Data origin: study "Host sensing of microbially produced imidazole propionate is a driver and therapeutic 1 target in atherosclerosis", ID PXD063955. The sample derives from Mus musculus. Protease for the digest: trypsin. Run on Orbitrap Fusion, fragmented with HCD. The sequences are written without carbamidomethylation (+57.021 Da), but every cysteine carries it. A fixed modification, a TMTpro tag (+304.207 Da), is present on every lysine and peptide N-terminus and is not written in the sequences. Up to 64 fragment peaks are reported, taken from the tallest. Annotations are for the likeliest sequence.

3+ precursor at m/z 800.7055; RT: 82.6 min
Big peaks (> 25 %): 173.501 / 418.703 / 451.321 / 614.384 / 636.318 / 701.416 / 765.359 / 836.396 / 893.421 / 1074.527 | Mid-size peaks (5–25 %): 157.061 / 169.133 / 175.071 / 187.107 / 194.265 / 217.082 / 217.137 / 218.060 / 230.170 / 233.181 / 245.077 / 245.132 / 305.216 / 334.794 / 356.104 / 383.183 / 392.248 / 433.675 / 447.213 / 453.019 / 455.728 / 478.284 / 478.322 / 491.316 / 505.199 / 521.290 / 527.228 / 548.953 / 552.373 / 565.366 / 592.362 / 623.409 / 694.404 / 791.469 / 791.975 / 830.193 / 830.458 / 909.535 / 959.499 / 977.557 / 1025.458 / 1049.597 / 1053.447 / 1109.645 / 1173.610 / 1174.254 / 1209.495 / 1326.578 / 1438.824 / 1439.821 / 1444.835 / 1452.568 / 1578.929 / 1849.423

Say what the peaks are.
y1 = 451.32, y2 = 614.38, y3 = 701.42, y4 = 830.46, y5 = 959.50, y6 = 1074.53, b1 = 392.25, b2 = 521.29, b3 = 636.32, b4 = 765.36, b5 = 836.40, b6 = 893.42, b7 = 1053.45, b10 = 1326.58, b9-H2O = 1209.50, a7 = 1025.46, internal-SS-H2O = 157.06, internal-SS = 175.07, internal-SV = 187.11, internal-ES = 217.08, internal-GC = 218.06, internal-ED = 245.08, whole tag = 305.22

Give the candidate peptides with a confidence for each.
SEDEAGCSSVDEESYK
Conf.: firm, 99%